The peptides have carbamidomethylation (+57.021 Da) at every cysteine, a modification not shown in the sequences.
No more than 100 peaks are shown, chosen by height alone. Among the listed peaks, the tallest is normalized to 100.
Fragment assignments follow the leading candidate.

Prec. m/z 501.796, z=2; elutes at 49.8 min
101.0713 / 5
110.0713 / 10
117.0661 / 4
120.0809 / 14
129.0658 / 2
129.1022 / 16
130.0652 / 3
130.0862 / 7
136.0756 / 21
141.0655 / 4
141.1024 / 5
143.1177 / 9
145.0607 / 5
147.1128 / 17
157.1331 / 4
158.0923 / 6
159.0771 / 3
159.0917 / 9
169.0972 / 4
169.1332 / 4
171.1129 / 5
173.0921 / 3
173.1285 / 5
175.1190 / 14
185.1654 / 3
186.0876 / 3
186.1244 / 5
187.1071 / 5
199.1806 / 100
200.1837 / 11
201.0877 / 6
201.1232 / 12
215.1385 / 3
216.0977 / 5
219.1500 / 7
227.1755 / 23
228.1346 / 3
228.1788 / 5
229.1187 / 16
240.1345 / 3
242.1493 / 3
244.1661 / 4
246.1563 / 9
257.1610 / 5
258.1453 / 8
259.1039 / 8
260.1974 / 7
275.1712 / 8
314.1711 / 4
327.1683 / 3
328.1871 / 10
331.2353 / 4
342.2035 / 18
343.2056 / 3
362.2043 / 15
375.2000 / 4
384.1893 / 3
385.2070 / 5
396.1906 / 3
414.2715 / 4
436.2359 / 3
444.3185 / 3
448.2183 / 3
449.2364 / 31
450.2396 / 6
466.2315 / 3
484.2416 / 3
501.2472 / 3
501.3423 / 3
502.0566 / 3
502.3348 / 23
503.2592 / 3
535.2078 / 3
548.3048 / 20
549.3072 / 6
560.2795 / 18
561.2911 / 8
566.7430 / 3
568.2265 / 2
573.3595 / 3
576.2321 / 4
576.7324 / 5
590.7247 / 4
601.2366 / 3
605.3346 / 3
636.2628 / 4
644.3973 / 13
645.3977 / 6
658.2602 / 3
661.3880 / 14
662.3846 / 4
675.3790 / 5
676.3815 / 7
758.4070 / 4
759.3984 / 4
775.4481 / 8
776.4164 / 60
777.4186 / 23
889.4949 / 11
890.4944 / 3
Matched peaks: 101.0713: imm Q, 129.1022: y1-H2O+, 130.0862: y1-NH3+, 147.1128: y1+, 169.0972: internal-VS-H2O, 187.1071: internal-VS, 199.1806: a2+, 200.1837: a2+ M+1, 201.1232: internal-ID-CO, 216.0977: internal-SQ, 227.1755: b2+, 228.1788: b2+ M+1, 229.1187: internal-ID, 257.1610: y2-H2O+, 258.1453: y2-NH3+, 275.1712: y2+, 328.1871: internal-DIV, 342.2035: b3+, 343.2056: b3+ M+1, 362.2043: y3+, 449.2364: y4+, 450.2396: y4+ M+1, 548.3048: y5+, 549.3072: y5+ M+1, 661.3880: y6+, 758.4070: y7-H2O+, 776.4164: y7+, 777.4186: y7+ M+1, 889.4949: y8+, 890.4944: y8+ M+1
Assignment: LIDIVSSQK
How sure: 99%
Next best: none found
Elemental formula: C44H79N11O15
Theoretical neutral mass: 1001.5757 Da
Explained intensity: 55%
Bonds covered: 8 of 8
Species: Homo sapiens
Precursor neutral mass: 1001.577 Da
Residues the ladder does not order: none

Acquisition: Taxon: Homo sapiens. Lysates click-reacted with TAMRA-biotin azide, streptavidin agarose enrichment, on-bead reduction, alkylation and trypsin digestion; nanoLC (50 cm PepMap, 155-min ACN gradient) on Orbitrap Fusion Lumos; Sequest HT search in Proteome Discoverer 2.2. Enzymatic digestion was performed using trypsin. Data were collected with HCD fragmentation on Orbitrap Fusion Lumos.